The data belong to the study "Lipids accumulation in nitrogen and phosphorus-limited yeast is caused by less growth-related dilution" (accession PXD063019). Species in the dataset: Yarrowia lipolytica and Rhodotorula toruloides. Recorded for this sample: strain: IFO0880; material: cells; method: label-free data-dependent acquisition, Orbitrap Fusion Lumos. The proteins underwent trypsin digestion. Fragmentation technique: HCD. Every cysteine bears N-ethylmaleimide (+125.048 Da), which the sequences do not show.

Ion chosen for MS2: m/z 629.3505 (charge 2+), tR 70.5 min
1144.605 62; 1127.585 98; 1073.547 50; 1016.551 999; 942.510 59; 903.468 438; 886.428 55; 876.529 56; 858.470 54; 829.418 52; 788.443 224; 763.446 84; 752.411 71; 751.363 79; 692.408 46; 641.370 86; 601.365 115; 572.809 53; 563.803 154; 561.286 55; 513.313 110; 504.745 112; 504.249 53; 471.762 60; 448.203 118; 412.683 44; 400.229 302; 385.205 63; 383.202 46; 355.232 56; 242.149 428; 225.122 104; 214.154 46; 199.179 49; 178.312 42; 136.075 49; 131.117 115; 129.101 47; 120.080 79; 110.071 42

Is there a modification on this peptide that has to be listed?
No, there is none to report.

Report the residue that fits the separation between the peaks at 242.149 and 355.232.
The gap equals 113.083 and corresponds to leucine or isoleucine (L/I), which has a residue mass of 113.084.

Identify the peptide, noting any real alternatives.
1) IQLDFQLPQR | 0.99

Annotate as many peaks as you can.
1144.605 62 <y9>; 1127.585 98 <y9-NH3>; 1073.547 50 <unknown>; 1016.551 999 <y8>; 942.510 59 <unknown>; 903.468 438 <y7>; 886.428 55 <y7-NH3>; 876.529 56 <unknown>; 858.470 54 <b7>; 829.418 52 <unknown>; 788.443 224 <y6>; 763.446 84 <unknown>; 752.411 71 <unknown>; 751.363 79 <unknown>; 692.408 46 <unknown>; 641.370 86 <y5>; 601.365 115 <unknown>; 572.809 53 <y9++>; 563.803 154 <y9-H2O++>; 561.286 55 <unknown>; 513.313 110 <y4>; 504.745 112 <unknown>; 504.249 53 <unknown>; 471.762 60 <unknown>; 448.203 118 <unknown>; 412.683 44 <unknown>; 400.229 302 <y3>; 385.205 63 <unknown>; 383.202 46 <y3-NH3>; 355.232 56 <b3>; 242.149 428 <b2>; 225.122 104 <b2-NH3>; 214.154 46 <a2>; 199.179 49 <unknown>; 178.312 42 <unknown>; 136.075 49 <unknown>; 131.117 115 <unknown>; 129.101 47 <unknown>; 120.080 79 <immonium F>; 110.071 42 <unknown>

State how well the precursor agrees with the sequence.
Theory gives m/z 629.3511; the error is then -1.0 ppm.

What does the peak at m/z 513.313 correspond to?
The ion observed at m/z 513.313 is y4. It represents the last 4 residues (LPQR), charge 1+.

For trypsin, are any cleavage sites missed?
Missed cleavages: none.